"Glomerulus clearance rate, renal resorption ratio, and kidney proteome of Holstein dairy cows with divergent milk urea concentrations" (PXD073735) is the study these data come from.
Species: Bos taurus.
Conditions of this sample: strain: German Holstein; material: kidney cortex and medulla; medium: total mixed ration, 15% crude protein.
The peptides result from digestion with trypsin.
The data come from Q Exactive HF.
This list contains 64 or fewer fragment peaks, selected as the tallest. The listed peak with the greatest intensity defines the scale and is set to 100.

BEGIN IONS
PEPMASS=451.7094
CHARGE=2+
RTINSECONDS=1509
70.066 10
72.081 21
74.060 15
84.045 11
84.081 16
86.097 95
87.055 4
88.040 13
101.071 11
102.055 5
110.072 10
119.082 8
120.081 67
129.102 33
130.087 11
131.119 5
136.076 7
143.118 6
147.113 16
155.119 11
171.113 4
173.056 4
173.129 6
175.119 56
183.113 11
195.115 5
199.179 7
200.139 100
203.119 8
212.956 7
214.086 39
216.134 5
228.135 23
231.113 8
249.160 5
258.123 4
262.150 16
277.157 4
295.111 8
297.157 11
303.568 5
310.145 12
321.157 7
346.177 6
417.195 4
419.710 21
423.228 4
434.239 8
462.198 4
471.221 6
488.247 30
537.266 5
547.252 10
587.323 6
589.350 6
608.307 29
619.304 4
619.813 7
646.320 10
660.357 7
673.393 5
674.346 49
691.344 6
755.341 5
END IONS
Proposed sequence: FM[+15.9949]ANLM[+31.9898]K
How sure: 0.75
Alternatives: something else (prob. 0.25)
Measured neutral mass: 901.404 Da
Ions assigned: {"84.081": "imm(K-NH3)", "86.097": "imm(L/I)", "87.055": "imm(N)", "120.081": "imm(F)", "129.102": "y1-H2O", "130.087": "y1-NH3", "147.113": "y1", "231.113": "b2-CH4SO", "295.111": "b2", "310.145": "y2", "419.710": "prec-CH4SO²⁺", "423.228": "y3", "462.198": "internal ANLM[+31.9898]", "537.266": "y4", "608.307": "y5", "691.344": "y6-CH4SO", "755.341": "y6"}